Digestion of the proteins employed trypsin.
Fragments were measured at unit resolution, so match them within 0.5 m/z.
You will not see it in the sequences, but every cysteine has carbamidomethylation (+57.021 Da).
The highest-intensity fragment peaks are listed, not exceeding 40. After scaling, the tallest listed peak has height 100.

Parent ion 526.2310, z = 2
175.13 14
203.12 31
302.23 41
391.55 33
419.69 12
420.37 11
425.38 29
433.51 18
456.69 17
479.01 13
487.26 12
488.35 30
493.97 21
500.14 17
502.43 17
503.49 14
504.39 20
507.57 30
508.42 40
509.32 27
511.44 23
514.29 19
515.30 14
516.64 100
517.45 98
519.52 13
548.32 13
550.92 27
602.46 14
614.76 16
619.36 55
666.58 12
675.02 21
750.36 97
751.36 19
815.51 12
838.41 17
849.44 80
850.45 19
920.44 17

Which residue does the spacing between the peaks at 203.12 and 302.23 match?
Measured gap 99.11 versus residue mass 99.07: a match to valine (V).

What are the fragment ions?
504.39 (y4), 619.36 (y5 +D), 750.36 (y6 +M), 849.44 (y7 +V), 425.38 (y7²⁺), 920.44 (y8 +A), 203.12 (b2 +MA), 302.23 (b3 +V), 548.32 (b5 +MD), 487.26 (y4-NH3), 175.13 (a2), 751.36 (y6 iso1), 850.45 (y7 iso1)

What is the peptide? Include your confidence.
MAVMDENNK (near certain)

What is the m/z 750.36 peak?
The peak at m/z 750.36 comes from y6, that is, the last 6 residues (MDENNK), charge 1+.

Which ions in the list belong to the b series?
b2, b3 and b5.

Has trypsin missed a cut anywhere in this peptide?
No site was missed.